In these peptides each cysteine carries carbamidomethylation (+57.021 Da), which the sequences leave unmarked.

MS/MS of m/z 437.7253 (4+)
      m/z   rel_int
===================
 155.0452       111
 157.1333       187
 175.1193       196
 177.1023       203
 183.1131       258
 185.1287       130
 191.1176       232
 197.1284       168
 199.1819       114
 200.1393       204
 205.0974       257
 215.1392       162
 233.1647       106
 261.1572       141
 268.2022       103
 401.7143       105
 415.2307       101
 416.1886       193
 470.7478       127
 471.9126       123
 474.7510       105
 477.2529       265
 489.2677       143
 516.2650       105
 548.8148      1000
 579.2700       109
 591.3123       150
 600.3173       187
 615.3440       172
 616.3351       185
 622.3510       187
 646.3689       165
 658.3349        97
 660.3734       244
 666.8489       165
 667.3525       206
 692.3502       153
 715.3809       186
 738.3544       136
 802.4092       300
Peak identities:
ion	m/z
y6	660.3734
y9 2+	516.2650
y11 2+	616.3351
y12 2+	666.8489
y13 2+	715.3809
y13 3+	477.2529
b2	205.0974
b4	416.1886
y12-NH3 2+	658.3349
a2	177.1023
y12 2+ 13C	667.3525
Match: FGNPTSLHSFGQEAKK
Confidence: 0.90
Other possibilities: none close
Monoisotopic mass: 1746.8689 Da | Intensity explained: 28% | Cleavages seen: 6 of 15 | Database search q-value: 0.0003 | Neutral mass: 1746.872 Da | Stretches of unproven order: F1-G2, S6-L7, H8-F10, G11-K16

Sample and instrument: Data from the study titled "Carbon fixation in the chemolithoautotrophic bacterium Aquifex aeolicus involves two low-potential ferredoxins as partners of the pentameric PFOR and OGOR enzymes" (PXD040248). Species: Aquifex aeolicus. The sample: strain: VF5; material: cells; medium: SME mineral medium with H2/CO2 and thiosulfate; time: late exponential phase; extract: soluble fraction. The protein sample was treated with trypsin for digestion. Measured on Q Exactive (HCD).